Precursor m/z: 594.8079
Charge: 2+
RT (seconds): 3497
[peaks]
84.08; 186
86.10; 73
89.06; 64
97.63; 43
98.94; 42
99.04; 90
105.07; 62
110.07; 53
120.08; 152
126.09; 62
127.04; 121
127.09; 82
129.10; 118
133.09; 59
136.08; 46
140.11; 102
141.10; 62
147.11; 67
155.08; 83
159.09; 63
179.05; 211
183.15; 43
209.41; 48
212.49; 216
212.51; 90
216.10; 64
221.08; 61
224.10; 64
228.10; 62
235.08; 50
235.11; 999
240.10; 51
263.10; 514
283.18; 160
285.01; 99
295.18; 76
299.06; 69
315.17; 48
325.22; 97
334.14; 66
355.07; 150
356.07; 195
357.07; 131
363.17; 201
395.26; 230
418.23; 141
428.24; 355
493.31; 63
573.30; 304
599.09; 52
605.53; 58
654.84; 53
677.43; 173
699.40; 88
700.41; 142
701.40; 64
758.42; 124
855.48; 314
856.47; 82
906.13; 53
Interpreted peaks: 179.05 -> y1 +C[+57.0215], 363.17 -> y2 +K[+56.0262], 573.30 -> y4 +PL, 701.40 -> y5 +K, 758.42 -> y6 +G, 855.48 -> y7 +P, 428.24 -> y7²⁺, 263.10 -> b2 +DF, 334.14 -> b3 +A, 235.11 -> a2, 127.09 -> internal PG-CO, 155.08 -> internal PG, 283.18 -> internal PGK, 395.26 -> internal PLK[+56.0262], 493.31 -> internal PGKPL, 677.43 -> internal PGKPLK[+56.0262], 84.08 -> immonium K-NH3, 86.10 -> immonium L/I, 120.08 -> immonium F
Best candidate: DFAPGKPLK[+56.0262]C[+57.0215]
Match confidence: 90%
Formula: C54H85N13O15S | Precursor mass error: +0.3 ppm | Share of listed intensity explained: 57% | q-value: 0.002 | Protein match: Aconitate hydratase, mitochondrial (Aco2, Q99KI0) | Protein positions: 731-740 | Organism: Mus musculus | Termini: one end was not made by the enzyme

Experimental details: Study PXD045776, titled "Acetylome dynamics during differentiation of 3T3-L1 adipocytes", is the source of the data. Sample organism: Mus musculus. Conditions of this sample: strain: 3T3-L1; material: differentiating adipocyte cells; extract: acetyl-lysine peptide immunoaffinity enrichment. The peptides result from digestion with trypsin. Measured on Q Exactive HF.